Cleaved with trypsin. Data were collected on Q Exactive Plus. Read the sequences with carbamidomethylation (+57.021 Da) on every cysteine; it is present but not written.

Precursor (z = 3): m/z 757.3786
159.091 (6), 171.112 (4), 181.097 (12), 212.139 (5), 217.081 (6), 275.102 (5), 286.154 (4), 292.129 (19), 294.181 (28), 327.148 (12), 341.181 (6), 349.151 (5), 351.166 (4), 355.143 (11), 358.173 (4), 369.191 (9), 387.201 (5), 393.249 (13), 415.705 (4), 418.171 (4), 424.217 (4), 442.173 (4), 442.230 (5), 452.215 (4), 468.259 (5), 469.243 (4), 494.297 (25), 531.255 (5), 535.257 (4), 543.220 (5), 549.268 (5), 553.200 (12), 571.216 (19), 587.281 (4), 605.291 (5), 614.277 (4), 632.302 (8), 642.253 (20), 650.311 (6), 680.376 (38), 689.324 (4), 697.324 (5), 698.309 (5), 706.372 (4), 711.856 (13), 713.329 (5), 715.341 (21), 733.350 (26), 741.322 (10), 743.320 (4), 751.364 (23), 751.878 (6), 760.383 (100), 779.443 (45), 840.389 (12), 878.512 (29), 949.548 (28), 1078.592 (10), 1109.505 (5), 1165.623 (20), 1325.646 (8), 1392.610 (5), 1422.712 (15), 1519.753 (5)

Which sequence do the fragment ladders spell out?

For precursor m/z 757.3786 and charge 3+: neutral mass 2269.114 Da.

y series, C-terminal end first, starting from the mass of water plus a proton (19.018):
y2 294.181: +275.163 = possibly F + K
y3 393.249: +99.068 = V
y4 494.297: +101.048 = T
y5 680.376: +186.079 = W
y6 779.443: +99.067 = V
y7 878.512: +99.069 = V
y8 949.548: +71.036 = A
y9 1078.592: +129.044 = E
y10 1165.623: +87.031 = S
y11 1325.646: +160.023 = C(+57.02)
y12 1422.712: +97.066 = P
y13 1519.753: +97.041 = P
Whole peptide (MH+) minus the last y ion: 750.37 = an open gap

b ions, from the N-terminus, starting at a proton (1.007):
b2 292.129: +291.122 = possibly Q + Y
b3 349.151: +57.022 = G
b5 549.268: +200.117 = possibly L/I + S, or T + V
b6 650.311: +101.043 = T
b7 751.364: +101.053 = T
b? 1392.610: +641.246 = an open gap

So far the sequence reads <gap 291.122>G<gap 200.117>TTPPCSEAVVWTV<gap 275.163>, with masses in place of the unread parts.

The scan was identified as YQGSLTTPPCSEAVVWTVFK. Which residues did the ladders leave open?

YQ weighs 291.122, for the gap of 291.122.
SL weighs 200.116, for the gap of 200.117.
FK weighs 275.163, for the gap of 275.163.
Calculated mass 2269.109 Da; observed 2269.114 Da.

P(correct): 0.99
Fragment annotation: y2 (294.181), y3 (393.249), y4 (494.297), y5 (680.376), y6 (779.443), y7 (878.512), y8 (949.548), y9 (1078.592), y10 (1165.623), y11 (1325.646), y12 (1422.712), y12++ (711.856), y13 (1519.753), y13++ (760.383), b2 (292.129), b3 (349.151), b5 (549.268), b6 (650.311), b7 (751.364), b13 (1392.610), b2-NH3 (275.102), b4-H2O (418.171), b5-H2O (531.255), b6-H2O (632.302), b7-H2O (733.350), int. AV (171.112), int. SE (217.081), int. VW (286.154), int. PPC (355.143), int. VWT-H2O (369.191), int. VWT (387.201), int. PPCS (442.173), int. PPCSE (571.216), int. PPCSEA (642.253), imm(W) (159.091)